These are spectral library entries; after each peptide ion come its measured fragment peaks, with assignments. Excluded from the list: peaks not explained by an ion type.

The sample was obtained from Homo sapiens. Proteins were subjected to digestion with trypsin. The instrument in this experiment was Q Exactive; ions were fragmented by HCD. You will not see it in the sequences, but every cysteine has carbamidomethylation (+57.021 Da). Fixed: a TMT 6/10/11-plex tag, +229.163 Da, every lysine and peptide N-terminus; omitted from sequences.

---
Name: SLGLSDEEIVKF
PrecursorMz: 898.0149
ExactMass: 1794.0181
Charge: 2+
MZ: [120.081, 230.170, 289.207, 317.202, 402.292, 430.286, 487.308, 523.344, 572.397, 600.392, 622.413, 687.424, 735.496, 802.451, 815.477, 864.539, 889.010, 931.492, 993.581, 1032.543, 1060.536, 1108.605, 1145.620, 1173.620, 1195.641, 1272.687, 1365.744, 1478.821]
intensity: [72, 999, 138, 435, 163, 241, 371, 445, 133, 211, 263, 73, 131, 416, 247, 124, 119, 150, 170, 84, 468, 77, 75, 276, 118, 211, 123, 93]
ann: ["F immonium", "cleaved tag", "a1", "b1", "a2", "b2", "b3", "y2", "a4", "b4", "y3", "b5", "y4", "b6", "b11++", "y5", "prec-H2O++", "b7", "y6", "a8", "b8", "y7", "a9", "b9", "y8", "b10", "y10", "y11"]
Conf.: 99%

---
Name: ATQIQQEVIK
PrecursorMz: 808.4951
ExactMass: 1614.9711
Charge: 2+
MZ: [230.114, 230.171, 273.213, 301.208, 374.259, 376.276, 402.256, 489.361, 502.319, 530.315, 588.429, 615.403, 643.398, 717.471, 771.456, 845.534, 899.519, 956.558, 973.589, 1000.569, 1028.557, 1086.672, 1127.628, 1240.707, 1315.776]
intensity: [53, 999, 179, 326, 57, 788, 271, 425, 63, 524, 270, 65, 271, 168, 237, 176, 68, 48, 251, 61, 410, 167, 190, 167, 62]
ann: ["TQ internal", "cleaved tag", "a1", "b1", "a2", "y1", "b2", "y2", "a3", "b3", "y3", "a4", "b4", "y4", "b5", "y5", "b6", "y6-NH3", "y6", "a7", "b7", "y7", "b8", "b9", "y9"]
Conf.: 99%

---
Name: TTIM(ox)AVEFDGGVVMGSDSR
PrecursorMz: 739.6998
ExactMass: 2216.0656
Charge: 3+
MZ: [120.081, 158.092, 175.119, 230.077, 230.170, 245.124, 262.151, 432.265, 517.353, 521.231, 545.349, 652.272, 699.423, 751.340, 798.490, 907.430, 927.536, 964.450, 1079.479, 1226.549, 1355.588]
intensity: [222, 63, 127, 63, 189, 67, 999, 326, 80, 226, 186, 349, 148, 394, 207, 113, 162, 415, 239, 140, 206]
ann: ["F immonium", "y1-NH3", "y1", "DGG internal", "cleaved tag", "y2-NH3", "y2", "b2", "a3", "y5", "b3", "y6", "b5-CH4SO", "y7", "b6-CH4SO", "y9", "b7-CH4SO", "y10", "y11", "y12", "y13"]
Conf.: 90%

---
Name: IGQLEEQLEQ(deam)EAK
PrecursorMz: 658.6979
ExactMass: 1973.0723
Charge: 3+
MZ: [215.139, 230.170, 231.097, 240.098, 241.082, 243.134, 258.108, 259.092, 343.254, 376.275, 400.275, 447.313, 500.339, 528.334, 558.345, 576.355, 613.424, 641.418, 687.385, 705.398, 742.466, 770.460, 834.440, 871.508, 899.503, 947.526, 999.567, 1027.562, 1140.645]
intensity: [102, 532, 82, 246, 394, 194, 129, 254, 158, 920, 114, 983, 117, 963, 120, 576, 143, 824, 136, 578, 157, 999, 480, 229, 577, 122, 162, 660, 85]
ann: ["LE-CO internal", "cleaved tag", "EE-CO internal", "EQ-H2O internal", "EE-H2O internal", "LE internal", "EQ internal", "EE internal", "b1", "y1", "b2", "y2", "a3", "b3", "y3-H2O", "y3", "a4", "b4", "y4-H2O", "y4", "a5", "b5", "y5", "a6", "b6", "y6", "a7", "b7", "b8"]
Conf.: 99%

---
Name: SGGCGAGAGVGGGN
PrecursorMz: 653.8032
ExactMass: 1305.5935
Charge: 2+
MZ: [133.061, 172.071, 173.056, 190.082, 230.170, 286.115, 304.126, 317.202, 431.246, 563.282, 591.276, 648.295, 691.339, 719.334, 776.356, 819.401, 847.393, 904.415, 975.494, 1003.485]
intensity: [397, 77, 308, 294, 265, 151, 67, 156, 142, 165, 167, 294, 228, 316, 577, 265, 487, 999, 92, 78]
ann: ["y1", "y2-H2O", "y2-NH3", "y2", "cleaved tag", "y4-H2O", "y4", "b1", "b3", "a4", "b4", "b5", "a6", "b6", "b7", "a8", "b8", "b9", "a10", "b10"]
Conf.: 99%